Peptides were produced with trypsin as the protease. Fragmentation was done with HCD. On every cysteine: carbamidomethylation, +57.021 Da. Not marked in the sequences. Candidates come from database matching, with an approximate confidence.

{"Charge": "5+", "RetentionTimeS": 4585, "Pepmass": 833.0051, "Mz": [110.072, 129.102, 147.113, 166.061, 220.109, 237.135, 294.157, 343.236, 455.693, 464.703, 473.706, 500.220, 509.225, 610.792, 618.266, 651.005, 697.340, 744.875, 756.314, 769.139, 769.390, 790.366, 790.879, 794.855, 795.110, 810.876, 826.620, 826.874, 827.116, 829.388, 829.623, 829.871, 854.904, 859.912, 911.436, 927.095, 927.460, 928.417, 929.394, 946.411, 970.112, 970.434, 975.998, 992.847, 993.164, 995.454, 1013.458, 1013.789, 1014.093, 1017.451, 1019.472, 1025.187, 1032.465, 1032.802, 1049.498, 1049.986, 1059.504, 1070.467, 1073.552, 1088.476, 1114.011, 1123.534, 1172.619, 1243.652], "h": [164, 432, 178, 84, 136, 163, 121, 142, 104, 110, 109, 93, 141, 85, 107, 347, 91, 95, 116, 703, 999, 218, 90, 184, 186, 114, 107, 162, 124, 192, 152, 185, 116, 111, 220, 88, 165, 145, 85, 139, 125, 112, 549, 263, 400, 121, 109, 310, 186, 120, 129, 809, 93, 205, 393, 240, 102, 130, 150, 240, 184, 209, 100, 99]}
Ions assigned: [(129.10, "y1-H2O"), (147.11, "y1"), (343.24, "y3"), (464.70, "b8-H2O(2+)"), (473.71, "b8(2+)"), (500.22, "b9-H2O(2+)"), (509.23, "b9(2+)"), (651.01, "y19(3+)"), (756.31, "b6-H2O"), (829.39, "precursor-H2O(5+)"), (946.41, "b8"), (976.00, "y19(2+)"), (992.85, "y28(3+)"), (1017.45, "b9"), (1025.19, "y29(3+)"), (1070.47, "b10-H2O"), (1073.55, "y10"), (1088.48, "b10"), (1172.62, "y11"), (1243.65, "y12")]
Best match: EEKEEETAAAPPVEEGEEQKPPAAEELAVDTGKAEEPVK (confidence 90%)
Theoretical neutral mass: 4159.9809 Da; Share of listed intensity explained: 35%; Observed mass: 4159.989 Da